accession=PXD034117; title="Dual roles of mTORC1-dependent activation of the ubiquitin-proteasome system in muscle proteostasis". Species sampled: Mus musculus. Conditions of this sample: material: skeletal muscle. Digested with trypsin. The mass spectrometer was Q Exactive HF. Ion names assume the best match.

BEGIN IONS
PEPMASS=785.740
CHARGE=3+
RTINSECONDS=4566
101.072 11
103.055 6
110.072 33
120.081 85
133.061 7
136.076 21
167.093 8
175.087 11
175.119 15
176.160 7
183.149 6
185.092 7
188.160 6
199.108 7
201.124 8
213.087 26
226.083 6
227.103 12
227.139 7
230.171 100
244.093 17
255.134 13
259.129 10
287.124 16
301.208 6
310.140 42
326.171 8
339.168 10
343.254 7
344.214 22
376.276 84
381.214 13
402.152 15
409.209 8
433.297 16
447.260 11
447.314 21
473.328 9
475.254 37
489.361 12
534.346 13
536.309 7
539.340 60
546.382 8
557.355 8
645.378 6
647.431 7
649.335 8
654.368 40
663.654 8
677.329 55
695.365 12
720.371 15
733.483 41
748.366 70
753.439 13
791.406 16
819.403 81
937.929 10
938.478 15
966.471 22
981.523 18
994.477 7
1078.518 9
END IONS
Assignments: 376.276 (y1), 539.340 (y2), 654.368 (y3), 753.439 (y4), 981.523 (y7), 695.365 (y11²⁺), 344.214 (b1), 677.329 (b3), 748.366 (b4), 819.403 (b5), 966.471 (b6), 649.335 (a3), 720.371 (a4), 791.406 (a5), 938.478 (a6), 185.092 (int PD-CO), 213.087 (int PD), 310.140 (int PPD), 409.209 (int PPDV), 120.081 (immonium F), 136.076 (immonium Y), 230.171 (intact tag)
Putative peptide: (+229.16)-NM(+15.99)WAAFPPDVGGNVDYK(+229.16) - good, 90%; or (+229.16)-NMW(+15.99)AAFPPDVGGNVDYK(+229.16) - speculative, 10%
The fragments leave the site open.
Formula: C102[13C]8H161N23[15N]2O30S
Theoretical neutral mass: 2354.1771 Da
Bond coverage: 10 of 16
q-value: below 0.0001
Stretches of unproven order: M2-W3, P7-V10, G11-N13